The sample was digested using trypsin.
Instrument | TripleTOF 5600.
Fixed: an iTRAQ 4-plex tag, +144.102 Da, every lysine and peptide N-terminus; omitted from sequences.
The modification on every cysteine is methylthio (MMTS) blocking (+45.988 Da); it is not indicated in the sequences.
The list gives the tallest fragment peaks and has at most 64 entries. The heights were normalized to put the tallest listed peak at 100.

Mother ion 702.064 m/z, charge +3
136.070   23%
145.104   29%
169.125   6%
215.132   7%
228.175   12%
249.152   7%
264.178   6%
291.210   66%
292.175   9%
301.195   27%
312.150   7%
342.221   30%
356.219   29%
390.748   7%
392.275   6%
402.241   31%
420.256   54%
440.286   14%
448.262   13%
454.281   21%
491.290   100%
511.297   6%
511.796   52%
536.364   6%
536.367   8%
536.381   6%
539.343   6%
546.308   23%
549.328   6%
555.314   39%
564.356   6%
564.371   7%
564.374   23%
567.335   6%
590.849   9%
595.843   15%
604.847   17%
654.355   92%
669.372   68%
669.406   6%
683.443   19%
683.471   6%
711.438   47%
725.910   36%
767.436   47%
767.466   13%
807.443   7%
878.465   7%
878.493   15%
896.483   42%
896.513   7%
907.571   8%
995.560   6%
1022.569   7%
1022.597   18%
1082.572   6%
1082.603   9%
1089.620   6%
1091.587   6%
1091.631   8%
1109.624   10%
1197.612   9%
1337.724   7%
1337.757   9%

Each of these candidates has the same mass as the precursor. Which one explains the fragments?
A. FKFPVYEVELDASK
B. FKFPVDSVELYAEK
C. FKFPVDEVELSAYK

The answer is FKFPVDSVELYAEK, option B. Ion types: b and y; matched: 8 for A, 24 for B and 11 for C.

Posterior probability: 0.99
Peak identities: y1+ at 291.210, y2+ at 420.256, y3+ at 491.290, y4+ at 654.355, y5+ at 767.436, y6+ at 896.483, y7+ at 995.560, y8+ at 1082.572, y9+ at 1197.612, b1+ at 292.175, b2+ at 564.374, b3+ at 711.438, b3++ at 356.219, b5+ at 907.571, b5++ at 454.281, b6+ at 1022.597, b6++ at 511.796, b7+ at 1109.624, b7++ at 555.314, b8++ at 604.847, b9+ at 1337.724, b9++ at 669.372, b10++ at 725.910, b11++ at 807.443, y2-H2O+ at 402.241, y6-H2O+ at 878.465, b7-H2O+ at 1091.631, b7-H2O++ at 546.308, b8-H2O++ at 595.843, a1+ at 264.178, a2+ at 536.381, a3+ at 683.443